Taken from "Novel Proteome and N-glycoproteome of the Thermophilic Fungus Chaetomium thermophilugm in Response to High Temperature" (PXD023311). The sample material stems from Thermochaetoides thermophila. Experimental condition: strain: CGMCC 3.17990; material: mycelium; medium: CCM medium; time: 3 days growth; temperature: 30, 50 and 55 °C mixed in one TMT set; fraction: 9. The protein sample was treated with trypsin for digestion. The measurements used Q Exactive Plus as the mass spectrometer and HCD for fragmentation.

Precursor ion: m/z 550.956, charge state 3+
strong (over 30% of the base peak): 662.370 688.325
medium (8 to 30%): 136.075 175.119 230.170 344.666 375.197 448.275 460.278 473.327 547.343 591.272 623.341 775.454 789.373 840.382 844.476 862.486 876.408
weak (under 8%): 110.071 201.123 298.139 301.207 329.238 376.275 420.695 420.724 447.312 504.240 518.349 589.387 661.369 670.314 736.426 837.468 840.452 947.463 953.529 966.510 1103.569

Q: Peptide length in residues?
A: The peptide has 13 residues.

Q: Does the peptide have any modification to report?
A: Yep: a TMT 6/10/11-plex tag on the N-terminus.

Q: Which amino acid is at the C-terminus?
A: Arginine, symbol R.

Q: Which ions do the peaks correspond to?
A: 175.119: y1, 201.123: internal LS, 230.170: tag ion, 301.207: b1, 344.666: y6^2, 375.197: y3, 448.275: b2, 504.240: y4, 547.343: b3, 591.272: y5, 662.370: b4, 670.314: y6-18, 688.325: y6, 775.454: b5, 789.373: y7, 844.476: b6-18, 862.486: b6, 876.408: y8

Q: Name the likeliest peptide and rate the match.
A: [+229.1629]-AFVDLSTPSEAER
Certainty: 99%

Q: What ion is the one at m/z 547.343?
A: m/z 547.343 is assigned as b3, that is, the first 3 residues (AFV), charge 1+.

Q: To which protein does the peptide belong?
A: RRM domain-containing protein (CTHT_0034440, G0S6C7, Chaetomium thermophilum), residues 96 to 108.

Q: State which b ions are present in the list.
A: b1, b2, b3, b4, b5 and b6.

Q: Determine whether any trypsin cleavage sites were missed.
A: None were missed.